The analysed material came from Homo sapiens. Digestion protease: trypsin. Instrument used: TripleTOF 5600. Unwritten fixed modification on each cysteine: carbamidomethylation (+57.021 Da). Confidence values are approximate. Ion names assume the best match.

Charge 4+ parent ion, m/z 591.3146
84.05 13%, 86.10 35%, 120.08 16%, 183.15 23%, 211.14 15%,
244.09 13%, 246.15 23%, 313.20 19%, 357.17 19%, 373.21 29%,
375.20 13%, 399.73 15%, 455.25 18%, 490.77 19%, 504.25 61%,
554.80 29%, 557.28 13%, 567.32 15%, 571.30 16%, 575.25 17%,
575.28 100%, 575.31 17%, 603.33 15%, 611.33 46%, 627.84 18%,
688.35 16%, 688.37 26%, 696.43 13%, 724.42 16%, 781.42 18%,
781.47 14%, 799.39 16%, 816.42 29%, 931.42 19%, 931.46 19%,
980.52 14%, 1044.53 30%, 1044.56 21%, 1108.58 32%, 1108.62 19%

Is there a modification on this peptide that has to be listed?
No modification to report.

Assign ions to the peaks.
ion	m/z
imm. E-H2O	84.05
imm. L/I	86.10
internal-DQ	244.09
y2	246.15
b3	313.20
y3	375.20
b9 2+	455.25
b10 2+	490.77
y4	504.25
b11 2+	554.80
y5-H2O	557.28
y5	575.28
b12 2+	603.33
b6	611.33
y11 2+	627.84
y6	688.37
b7	724.42
b8	781.42
y7-NH3	799.39
y7	816.42
y8	931.46
b10	980.52
y9	1044.53
b11	1108.58

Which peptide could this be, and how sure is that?
#1 VGRPSNIGQAQPIIDQLAEEAR, almost certain

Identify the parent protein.
Poly(U)-binding-splicing factor PUF60 (PUF60, Q9UHX1), residues 202 to 223.